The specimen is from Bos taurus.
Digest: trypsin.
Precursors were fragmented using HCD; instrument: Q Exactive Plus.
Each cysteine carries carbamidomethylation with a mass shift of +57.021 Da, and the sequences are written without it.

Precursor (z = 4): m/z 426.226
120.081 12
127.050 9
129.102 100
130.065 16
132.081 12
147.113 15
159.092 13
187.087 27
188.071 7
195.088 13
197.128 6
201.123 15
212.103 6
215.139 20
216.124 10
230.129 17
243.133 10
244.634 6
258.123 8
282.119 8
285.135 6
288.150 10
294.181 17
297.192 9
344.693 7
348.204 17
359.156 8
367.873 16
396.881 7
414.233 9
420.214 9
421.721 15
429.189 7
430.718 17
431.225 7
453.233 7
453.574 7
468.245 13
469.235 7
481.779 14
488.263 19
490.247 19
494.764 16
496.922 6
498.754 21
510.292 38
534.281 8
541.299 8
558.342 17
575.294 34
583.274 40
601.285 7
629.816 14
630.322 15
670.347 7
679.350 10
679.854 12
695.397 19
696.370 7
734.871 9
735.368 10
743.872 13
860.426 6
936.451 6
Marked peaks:
147.11  y1
294.18  y2
216.12  y3++
488.26  y4
244.63  y4++
575.29  y5
288.15  y5++
344.69  y6++
230.13  y6+++
860.43  y8
430.72  y8++
494.76  y9++
367.87  y10+++
243.13  b2
601.29  b5
129.10  y1-H2O
468.25  b4-H2O
583.27  b5-H2O
498.75  b9-H2O++
215.14  a2
421.72  precursor-H2O++++
282.12  internal-SGH
359.16  internal-KDD
414.23  internal-DLKG
429.19  internal-SGHF
120.08  F immonium
Best hit: ELKDDLKGDLSGHFK, probability 0.99
Elemental formula: C75H120N20O25
Monoisotopic mass: 1700.8733 Da
Explained intensity: 51%
Stretches of unproven order: E1-L2, K3-D5, G8-D9